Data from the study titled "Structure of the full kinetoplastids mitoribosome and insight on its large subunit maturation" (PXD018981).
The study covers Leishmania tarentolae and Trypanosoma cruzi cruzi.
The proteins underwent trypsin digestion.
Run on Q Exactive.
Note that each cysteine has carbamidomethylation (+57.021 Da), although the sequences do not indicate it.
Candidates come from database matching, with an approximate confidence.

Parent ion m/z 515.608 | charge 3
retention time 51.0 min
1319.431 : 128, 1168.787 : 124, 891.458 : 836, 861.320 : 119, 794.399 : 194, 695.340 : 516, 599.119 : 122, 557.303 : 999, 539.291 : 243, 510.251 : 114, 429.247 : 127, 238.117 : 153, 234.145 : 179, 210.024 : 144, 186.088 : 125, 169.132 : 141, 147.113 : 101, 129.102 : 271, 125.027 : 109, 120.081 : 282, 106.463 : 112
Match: AGKAATGPPVGQEFSK [fairly confident]
PTMs: none
Molecular formula: C68H109N19O22
Calculated monoisotopic mass: 1543.7995 Da
Explained intensity: 75%
Bond coverage: 7 of 15
Residues whose order the peaks leave open: A1-G7, G11-Q12, E13-F14
Fragment matches:
1319.431 : 128 = ?, 1168.787 : 124 = ?, 891.458 : 836 = y8, 861.320 : 119 = ?, 794.399 : 194 = y7, 695.340 : 516 = y6, 599.119 : 122 = ?, 557.303 : 999 = b7, 539.291 : 243 = b7-H2O, 510.251 : 114 = y4, 429.247 : 127 = ?, 238.117 : 153 = ?, 234.145 : 179 = y2, 210.024 : 144 = ?, 186.088 : 125 = GQ internal, 169.132 : 141 = ?, 147.113 : 101 = y1, 129.102 : 271 = y1-H2O, 125.027 : 109 = ?, 120.081 : 282 = imm(F), 106.463 : 112 = ?